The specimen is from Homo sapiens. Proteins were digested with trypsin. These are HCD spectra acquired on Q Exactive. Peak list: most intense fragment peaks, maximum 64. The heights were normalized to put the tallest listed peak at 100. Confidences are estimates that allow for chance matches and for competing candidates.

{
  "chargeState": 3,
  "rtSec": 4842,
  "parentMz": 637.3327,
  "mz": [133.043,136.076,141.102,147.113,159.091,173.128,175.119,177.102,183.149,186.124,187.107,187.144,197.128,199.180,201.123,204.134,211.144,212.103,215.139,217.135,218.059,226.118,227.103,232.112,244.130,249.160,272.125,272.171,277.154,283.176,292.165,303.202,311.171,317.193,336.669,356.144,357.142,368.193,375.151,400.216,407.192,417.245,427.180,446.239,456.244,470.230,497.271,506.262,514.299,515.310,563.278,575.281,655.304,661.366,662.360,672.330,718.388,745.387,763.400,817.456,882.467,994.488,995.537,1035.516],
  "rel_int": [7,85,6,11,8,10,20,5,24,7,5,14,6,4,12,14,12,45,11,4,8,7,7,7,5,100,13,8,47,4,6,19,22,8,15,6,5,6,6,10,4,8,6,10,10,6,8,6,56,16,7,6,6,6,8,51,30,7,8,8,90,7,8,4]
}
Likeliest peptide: YKDGVVTIGC[+57.0215]VGFPNVGK 99%
Calculated monoisotopic mass: 1908.9768 Da
Precursor error: -0.3 ppm
Backbone bonds with an ion: 12 of 17
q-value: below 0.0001
Species: Homo sapiens
Precursor neutral mass: 1908.976 Da
Peak identities: 133.04 (immonium C(cam)); 136.08 (immonium Y); 147.11 (y1); 186.12 (y2-H2O); 187.11 (y2-NH3); 204.13 (y2); 272.13 (internal DGV); 292.17 (b2); 303.20 (y3); 311.17 (internal PNV); 368.19 (internal PNVG); 400.22 (y4-NH3); 407.19 (b3); 417.25 (y4); 497.27 (y5-NH3); 514.30 (y5); 563.28 (b5); 661.37 (y6); 718.39 (y7); 745.39 (b7-H2O); 763.40 (b7); 817.46 (y8)
Likely interfering peptide: IYIPLPEEAAR (2+), giving 175.12 (y1); 277.15 (b2); 317.19 (y3); 575.28 (y5); 672.33 (y6); 882.47 (y8)